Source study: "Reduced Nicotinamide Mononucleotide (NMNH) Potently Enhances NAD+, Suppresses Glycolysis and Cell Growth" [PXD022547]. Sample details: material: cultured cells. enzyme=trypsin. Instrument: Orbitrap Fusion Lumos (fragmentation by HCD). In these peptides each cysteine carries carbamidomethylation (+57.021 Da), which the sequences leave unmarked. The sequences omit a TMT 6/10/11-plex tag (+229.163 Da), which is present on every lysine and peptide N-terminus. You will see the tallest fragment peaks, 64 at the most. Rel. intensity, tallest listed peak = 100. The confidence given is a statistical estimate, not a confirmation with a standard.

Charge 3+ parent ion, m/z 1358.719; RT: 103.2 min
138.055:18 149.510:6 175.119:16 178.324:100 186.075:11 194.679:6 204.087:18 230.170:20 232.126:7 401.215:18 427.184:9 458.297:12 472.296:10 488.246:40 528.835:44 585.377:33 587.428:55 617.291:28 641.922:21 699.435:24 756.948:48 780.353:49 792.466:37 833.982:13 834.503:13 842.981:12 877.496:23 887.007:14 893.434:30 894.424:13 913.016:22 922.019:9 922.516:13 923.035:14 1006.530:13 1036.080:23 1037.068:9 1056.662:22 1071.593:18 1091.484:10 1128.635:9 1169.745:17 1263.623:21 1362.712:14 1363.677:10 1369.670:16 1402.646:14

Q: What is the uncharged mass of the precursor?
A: Using (m/z − 1.00728) × 3, the mass is 4073.135 Da.

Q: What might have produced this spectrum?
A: KPCVLILDDATSALDANSQLQVEQLLYESPER [0.99]

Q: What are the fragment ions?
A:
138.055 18 ?
149.510 6 ?
175.119 16 y1
178.324 100 ?
186.075 11 ?
194.679 6 ?
204.087 18 ?
230.170 20 whole tag
232.126 7 ?
401.215 18 y3
427.184 9 ?
458.297 12 ?
472.296 10 b4 2+
488.246 40 y4
528.835 44 b5 2+
585.377 33 b6 2+
587.428 55 b1
617.291 28 y5
641.922 21 b7 2+
699.435 24 b8 2+
756.948 48 b9 2+
780.353 49 y6
792.466 37 b10 2+
833.982 13 b11-H2O 2+
834.503 13 ?
842.981 12 b11 2+
877.496 23 b12-H2O 2+
887.007 14 ?
893.434 30 y7
894.424 13 ?
913.016 22 b13-H2O 2+
922.019 9 b13 2+
922.516 13 b13 2+ isotope
923.035 14 ?
1006.530 13 y8
1036.080 23 b15 2+
1037.068 9 ?
1056.662 22 b5
1071.593 18 b16 2+
1091.484 10 ?
1128.635 9 b17 2+
1169.745 17 b6
1263.623 21 y10
1362.712 14 y11
1363.677 10 ?
1369.670 16 ?
1402.646 14 ?

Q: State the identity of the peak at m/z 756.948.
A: Ion: b9 2+. m/z: 756.948. Corresponds to the first 9 residues (KPCVLILDD), charge 2+.

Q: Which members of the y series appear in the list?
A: y1, y3, y4, y5, y6, y7, y8, y10 and y11.

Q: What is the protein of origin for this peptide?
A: Antigen peptide transporter 1 (TAP1, Q03518), residues 660 to 691.